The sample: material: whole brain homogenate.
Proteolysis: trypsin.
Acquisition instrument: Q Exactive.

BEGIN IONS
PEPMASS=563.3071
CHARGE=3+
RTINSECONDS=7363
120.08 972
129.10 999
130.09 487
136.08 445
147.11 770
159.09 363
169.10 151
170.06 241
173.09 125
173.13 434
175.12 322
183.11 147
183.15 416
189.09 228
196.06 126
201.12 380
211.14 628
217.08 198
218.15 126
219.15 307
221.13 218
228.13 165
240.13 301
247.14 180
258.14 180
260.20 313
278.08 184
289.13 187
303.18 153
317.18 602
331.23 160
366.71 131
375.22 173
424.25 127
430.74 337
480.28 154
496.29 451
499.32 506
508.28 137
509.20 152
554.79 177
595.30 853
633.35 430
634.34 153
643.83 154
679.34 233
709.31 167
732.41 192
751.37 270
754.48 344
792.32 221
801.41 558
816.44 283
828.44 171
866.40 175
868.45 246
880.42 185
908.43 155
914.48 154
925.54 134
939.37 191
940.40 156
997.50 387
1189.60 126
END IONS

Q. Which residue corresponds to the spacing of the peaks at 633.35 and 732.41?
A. Gap 99.06: valine (V), residue mass 99.07.

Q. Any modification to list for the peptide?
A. No modification to report.

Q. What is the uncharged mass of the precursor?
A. 1686.899 Da; that is (m/z − 1.00728) times 3.

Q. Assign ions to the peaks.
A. [(147.11, "y1 +K"), (260.20, "y2 +L"), (331.23, "y3 +A"), (499.32, "y5 +PA"), (828.44, "y8 +VDD"), (496.29, "b4"), (633.35, "b5 +H"), (317.18, "b5²⁺"), (732.41, "b6 +V"), (366.71, "b6²⁺"), (430.74, "b7²⁺ +Q"), (480.28, "b8²⁺ +V"), (1189.60, "b10 +DD"), (595.30, "b10²⁺"), (643.83, "b11²⁺ +P"), (679.34, "b12²⁺ +A"), (129.10, "y1-H2O"), (130.09, "y1-NH3"), (175.12, "b3-H2O²⁺"), (240.13, "b4-NH3²⁺")]

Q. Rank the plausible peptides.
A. RLPEHVQVDDPAALK
Match confidence: confident

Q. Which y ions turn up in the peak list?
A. y1, y2, y3, y5 and y8.

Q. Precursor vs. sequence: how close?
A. From the calculated m/z, 563.3090, an error of -3.5 ppm follows.